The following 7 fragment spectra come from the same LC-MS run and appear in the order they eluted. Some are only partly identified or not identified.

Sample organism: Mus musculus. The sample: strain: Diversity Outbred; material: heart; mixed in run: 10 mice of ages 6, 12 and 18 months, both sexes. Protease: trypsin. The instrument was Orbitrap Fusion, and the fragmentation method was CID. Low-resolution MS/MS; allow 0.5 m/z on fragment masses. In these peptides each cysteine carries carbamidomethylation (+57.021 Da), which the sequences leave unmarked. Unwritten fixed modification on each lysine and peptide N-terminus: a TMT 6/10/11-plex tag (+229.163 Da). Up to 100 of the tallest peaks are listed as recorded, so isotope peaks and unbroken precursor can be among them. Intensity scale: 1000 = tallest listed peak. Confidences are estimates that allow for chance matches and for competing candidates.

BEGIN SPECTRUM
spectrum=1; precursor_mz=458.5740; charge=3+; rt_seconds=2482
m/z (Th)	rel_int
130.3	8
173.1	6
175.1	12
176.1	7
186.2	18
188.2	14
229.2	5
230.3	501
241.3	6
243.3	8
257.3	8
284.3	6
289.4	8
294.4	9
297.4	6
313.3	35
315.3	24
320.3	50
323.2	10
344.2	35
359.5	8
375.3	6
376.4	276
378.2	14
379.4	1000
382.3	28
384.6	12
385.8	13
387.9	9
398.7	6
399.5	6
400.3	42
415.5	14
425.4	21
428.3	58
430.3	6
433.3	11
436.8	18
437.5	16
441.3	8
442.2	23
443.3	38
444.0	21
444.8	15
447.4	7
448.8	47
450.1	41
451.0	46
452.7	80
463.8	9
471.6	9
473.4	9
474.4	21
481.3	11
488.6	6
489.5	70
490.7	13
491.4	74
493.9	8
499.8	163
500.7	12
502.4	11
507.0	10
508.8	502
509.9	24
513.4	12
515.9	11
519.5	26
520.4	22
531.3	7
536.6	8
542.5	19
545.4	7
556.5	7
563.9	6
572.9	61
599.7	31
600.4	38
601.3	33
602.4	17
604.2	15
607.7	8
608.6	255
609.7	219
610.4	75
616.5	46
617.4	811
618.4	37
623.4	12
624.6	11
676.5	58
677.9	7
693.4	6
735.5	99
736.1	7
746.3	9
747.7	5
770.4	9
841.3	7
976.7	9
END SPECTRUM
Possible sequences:
1. NASDMIDK + a sodium ion in place of a proton (+21.982 Da) (site open) (prob. 0.90)
Source protein: ATP synthase F(1) complex subunit gamma, mitochondrial (Atp5f1c, Q91VR2)
Species: Mus musculus
Peaks accounted for:
y1 +K	376.4
y4^2 +MID[+21.9819]	379.4
b1 +N	344.2
b4 +ASD	617.4
b7^2 +MID[+21.9819]	499.8
a3	474.4
p-H2O^3	452.7
b4+i	618.4

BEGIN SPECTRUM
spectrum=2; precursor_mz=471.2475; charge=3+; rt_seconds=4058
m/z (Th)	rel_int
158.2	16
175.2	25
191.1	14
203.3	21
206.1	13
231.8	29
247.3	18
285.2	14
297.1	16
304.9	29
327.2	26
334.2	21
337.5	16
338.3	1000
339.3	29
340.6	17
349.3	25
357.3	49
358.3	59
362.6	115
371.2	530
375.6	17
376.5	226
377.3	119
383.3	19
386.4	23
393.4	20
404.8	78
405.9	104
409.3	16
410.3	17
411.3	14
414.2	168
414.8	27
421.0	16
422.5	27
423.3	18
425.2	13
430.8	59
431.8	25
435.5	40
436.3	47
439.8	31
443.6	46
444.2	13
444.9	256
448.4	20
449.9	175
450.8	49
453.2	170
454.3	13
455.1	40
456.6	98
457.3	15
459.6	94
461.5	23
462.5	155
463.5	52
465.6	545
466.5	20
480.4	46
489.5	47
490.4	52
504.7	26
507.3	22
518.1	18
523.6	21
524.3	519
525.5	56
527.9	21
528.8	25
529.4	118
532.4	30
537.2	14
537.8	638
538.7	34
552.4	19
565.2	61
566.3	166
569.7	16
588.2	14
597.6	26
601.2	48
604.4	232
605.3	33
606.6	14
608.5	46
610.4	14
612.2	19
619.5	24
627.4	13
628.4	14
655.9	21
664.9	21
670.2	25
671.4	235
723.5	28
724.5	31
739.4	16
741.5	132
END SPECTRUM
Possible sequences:
1. FLNHFAN[+0.9840]YR (prob. 0.99)
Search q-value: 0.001
Source protein: NADH dehydrogenase [ubiquinone] 1 alpha subcomplex subunit 9, mitochondrial (Ndufa9, Q9DC69)
Species: Mus musculus
Peaks accounted for:
y1 +R	175.2
y2 +Y	338.3
y3 +N[+0.9840]	453.2
y4 +A	524.3
y5 +F	671.4
y6^2 +H	404.8
b2 +FL	490.4
b3 +N	604.4
b4 +H	741.5
b4^2	371.2
b5^2 +F	444.9
b6^2 +A	480.4
b7^2 +N[+0.9840]	537.8
a1	349.3
a2	462.5
p-H2O^3	465.6
y3+i	454.3
y4+i	525.5
b3+i	605.3

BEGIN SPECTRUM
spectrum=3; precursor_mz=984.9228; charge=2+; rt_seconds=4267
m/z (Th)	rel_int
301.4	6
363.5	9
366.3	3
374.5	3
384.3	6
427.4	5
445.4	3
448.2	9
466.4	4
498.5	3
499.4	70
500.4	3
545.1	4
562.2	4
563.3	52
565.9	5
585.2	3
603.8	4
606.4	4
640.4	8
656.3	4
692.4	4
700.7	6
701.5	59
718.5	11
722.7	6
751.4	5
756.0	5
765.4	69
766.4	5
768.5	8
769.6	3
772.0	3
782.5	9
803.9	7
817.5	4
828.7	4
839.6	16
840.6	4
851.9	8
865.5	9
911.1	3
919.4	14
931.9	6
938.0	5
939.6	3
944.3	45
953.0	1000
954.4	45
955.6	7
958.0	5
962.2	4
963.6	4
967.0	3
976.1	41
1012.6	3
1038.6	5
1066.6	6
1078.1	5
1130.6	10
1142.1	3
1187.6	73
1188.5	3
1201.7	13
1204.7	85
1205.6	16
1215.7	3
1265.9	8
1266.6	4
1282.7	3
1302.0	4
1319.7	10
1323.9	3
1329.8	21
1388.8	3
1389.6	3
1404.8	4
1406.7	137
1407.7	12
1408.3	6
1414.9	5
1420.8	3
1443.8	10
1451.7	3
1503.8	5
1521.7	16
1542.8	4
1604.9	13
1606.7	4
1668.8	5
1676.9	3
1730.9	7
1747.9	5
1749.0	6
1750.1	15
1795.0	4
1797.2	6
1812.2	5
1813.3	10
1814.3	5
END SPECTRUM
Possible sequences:
1. AM[+15.9949]DSDW[+31.9898]FAQNYMGR (prob. 0.40)
Peaks accounted for:
y9	1204.7
y11 +SD	1406.7
b3 +AM[+15.9949]D	563.3
b5 +SD	765.4
b9	1329.8
y9-NH3	1187.6
p-H2O^2	976.1
b5+i	766.4
y9-NH3+i	1188.5
y9+i	1205.6
y11+i	1407.7

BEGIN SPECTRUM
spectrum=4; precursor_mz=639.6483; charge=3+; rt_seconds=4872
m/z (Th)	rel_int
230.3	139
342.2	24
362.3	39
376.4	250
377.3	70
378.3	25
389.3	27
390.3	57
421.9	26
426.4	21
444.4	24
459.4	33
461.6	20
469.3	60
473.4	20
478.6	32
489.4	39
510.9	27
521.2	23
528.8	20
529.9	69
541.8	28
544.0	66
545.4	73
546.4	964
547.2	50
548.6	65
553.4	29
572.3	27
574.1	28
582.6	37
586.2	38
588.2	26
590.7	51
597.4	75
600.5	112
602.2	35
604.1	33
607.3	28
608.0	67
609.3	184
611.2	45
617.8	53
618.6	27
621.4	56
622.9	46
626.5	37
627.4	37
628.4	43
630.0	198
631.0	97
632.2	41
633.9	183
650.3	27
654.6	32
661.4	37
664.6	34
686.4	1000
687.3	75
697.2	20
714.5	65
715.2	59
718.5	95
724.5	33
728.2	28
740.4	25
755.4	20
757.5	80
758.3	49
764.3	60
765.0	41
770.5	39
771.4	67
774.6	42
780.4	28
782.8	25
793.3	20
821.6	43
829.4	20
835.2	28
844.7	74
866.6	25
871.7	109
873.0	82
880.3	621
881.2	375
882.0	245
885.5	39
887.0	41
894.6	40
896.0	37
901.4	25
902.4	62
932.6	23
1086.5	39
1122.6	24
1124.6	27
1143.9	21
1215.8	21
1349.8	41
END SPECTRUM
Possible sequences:
1. CSCSPGWIGDGIK plus a sodium ion in place of a proton (+21.982 Da), site not determined (prob. 0.90)
Source protein: Fibrillin-1 (Fbn1, Q61554)
Species: Mus musculus
Peaks accounted for:
y1 +K	376.4
y2 +I	489.4
y3 +G	546.4
y5 +GD[+21.9819]	740.4
b1 +C	390.3
b10^2	686.4
p-H2O^3	633.9
y1+i	377.3

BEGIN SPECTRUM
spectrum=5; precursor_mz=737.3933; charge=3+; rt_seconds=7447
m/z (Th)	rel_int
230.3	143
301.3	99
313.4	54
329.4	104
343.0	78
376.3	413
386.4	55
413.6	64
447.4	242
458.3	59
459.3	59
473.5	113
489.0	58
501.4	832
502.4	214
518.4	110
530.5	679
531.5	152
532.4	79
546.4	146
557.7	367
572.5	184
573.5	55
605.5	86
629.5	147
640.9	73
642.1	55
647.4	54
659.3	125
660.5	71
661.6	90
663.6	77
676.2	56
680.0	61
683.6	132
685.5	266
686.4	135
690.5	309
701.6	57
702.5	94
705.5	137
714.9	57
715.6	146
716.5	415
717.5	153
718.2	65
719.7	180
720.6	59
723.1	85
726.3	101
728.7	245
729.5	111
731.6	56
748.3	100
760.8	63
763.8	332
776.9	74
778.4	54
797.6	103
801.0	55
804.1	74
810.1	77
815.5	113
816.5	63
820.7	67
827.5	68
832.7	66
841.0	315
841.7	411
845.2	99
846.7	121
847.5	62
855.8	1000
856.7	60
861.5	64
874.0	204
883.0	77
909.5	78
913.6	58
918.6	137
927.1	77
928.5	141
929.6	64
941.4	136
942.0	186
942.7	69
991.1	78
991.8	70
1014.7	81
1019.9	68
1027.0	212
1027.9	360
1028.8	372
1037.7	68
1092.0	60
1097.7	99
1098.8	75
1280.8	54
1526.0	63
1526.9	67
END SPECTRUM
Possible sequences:
1. VGDAIPSVEVFEGEPGK with a sodium ion in place of a proton (+21.982 Da); the site is not settled (prob. 0.90)
Source protein: Peroxiredoxin-5, mitochondrial (Prdx5, P99029)
Species: Mus musculus
Peaks accounted for:
y1 +K	376.3
y3 +PG	530.5
y4 +E	659.3
y5 +G	716.5
y8^2 +VFE	546.4
y11^2 +SVE[+21.9819]	714.9
y12^2 +P	763.8
y14^2 +AI	855.8
b1 +V	329.4
b2 +G	386.4
b3 +D	501.4
b4 +A	572.5
b5 +I	685.5
b11^2	683.6
b12^2 +E	748.3
b14^2 +GE	841.0
y6-H2O	827.5
y14-H2O^2	846.7
a1	301.3
a3	473.5
b3+i	502.4
y3+i	531.5
b4+i	573.5
y4+i	660.5
b5+i	686.4
y5+i	717.5

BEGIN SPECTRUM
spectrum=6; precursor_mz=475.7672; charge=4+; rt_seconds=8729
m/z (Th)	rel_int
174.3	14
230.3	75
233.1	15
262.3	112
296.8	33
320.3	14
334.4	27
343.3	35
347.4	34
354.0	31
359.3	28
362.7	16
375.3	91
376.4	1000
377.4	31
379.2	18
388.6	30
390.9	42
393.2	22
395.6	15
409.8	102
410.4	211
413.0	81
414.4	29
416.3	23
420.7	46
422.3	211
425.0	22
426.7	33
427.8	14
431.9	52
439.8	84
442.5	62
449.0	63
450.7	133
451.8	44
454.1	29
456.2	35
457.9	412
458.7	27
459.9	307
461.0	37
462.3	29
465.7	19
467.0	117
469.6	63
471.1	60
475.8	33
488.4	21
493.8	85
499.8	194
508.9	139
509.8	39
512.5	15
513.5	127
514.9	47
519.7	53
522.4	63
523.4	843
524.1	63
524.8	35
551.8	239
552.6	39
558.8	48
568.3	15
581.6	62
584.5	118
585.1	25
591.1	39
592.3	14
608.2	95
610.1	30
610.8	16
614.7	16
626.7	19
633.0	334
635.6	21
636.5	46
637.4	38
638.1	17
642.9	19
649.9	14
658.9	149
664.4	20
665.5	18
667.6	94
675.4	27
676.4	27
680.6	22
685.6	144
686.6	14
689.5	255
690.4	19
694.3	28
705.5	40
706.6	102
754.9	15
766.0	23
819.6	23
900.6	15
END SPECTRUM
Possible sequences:
1. IVAATLSDPELFK with a calcium ion in place of two protons (+37.947 Da); the site is not settled (prob. 0.90)
Source protein: Aspartate aminotransferase, cytoplasmic (Got1, P05201)
Species: Mus musculus
Peaks accounted for:
y1 +K	376.4
y2 +F	523.4
y2^2	262.3
y3 +L	636.5
y7^2	551.8
y9^2 +TL	658.9
b1 +I	343.3
b2 +V	442.5
b3 +A	513.5
b4 +A	584.5
b5 +T	685.6
b10^2	633.0
b11^2 +L	689.5
y1-NH3	359.3
b5-H2O	667.6
a2	414.4
y1+i	377.4
b5+i	686.6

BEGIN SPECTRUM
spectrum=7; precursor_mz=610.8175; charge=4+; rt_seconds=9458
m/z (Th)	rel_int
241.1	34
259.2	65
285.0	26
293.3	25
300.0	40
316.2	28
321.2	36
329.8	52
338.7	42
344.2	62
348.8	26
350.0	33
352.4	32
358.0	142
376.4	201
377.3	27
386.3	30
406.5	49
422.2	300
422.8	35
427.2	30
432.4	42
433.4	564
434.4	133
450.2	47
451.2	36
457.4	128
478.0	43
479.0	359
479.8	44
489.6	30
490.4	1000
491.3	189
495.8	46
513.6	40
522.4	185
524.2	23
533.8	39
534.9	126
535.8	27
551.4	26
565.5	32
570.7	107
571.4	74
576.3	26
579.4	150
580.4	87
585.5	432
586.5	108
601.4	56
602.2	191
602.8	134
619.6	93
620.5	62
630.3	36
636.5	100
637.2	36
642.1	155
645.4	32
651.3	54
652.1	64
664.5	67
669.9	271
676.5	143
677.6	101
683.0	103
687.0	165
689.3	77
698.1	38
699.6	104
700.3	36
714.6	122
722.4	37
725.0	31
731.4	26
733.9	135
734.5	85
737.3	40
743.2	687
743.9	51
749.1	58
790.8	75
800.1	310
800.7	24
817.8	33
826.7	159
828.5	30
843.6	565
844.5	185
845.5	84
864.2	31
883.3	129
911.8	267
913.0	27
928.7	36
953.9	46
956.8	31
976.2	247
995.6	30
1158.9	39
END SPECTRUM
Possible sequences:
1. NLQEEISDLTEQLGEGGK, carrying a sodium ion in place of a proton (+21.982 Da) at an undetermined site (prob. 0.90)
Source protein: Myosin-6 (Myh6, Q02566)
Species: Mus musculus
Peaks accounted for:
y1 +K	376.4
y2 +G	433.4
y3 +G	490.4
y4 +E	619.6
y5 +G	676.5
y8^2 +E[+21.9819]QL	534.9
y10^2 +LT	642.1
y11^2 +D	699.6
y12^2 +S	743.2
b1 +N	344.2
b2 +L	457.4
b4 +QE	714.6
b4^2	358.0
b5 +E	843.6
b6^2 +I	479.0
b7^2 +S	522.4
b9^2 +DL	636.5
b10^2 +T	687.0
b12^2 +E[+21.9819]Q	826.7
b13^2 +L	883.3
b14^2 +G	911.8
b15^2 +E	976.2
y4-H2O	601.4
y9^2 or b3	585.5
y1+i	377.3
y2+i	434.4
y3+i	491.3
b5+i	844.5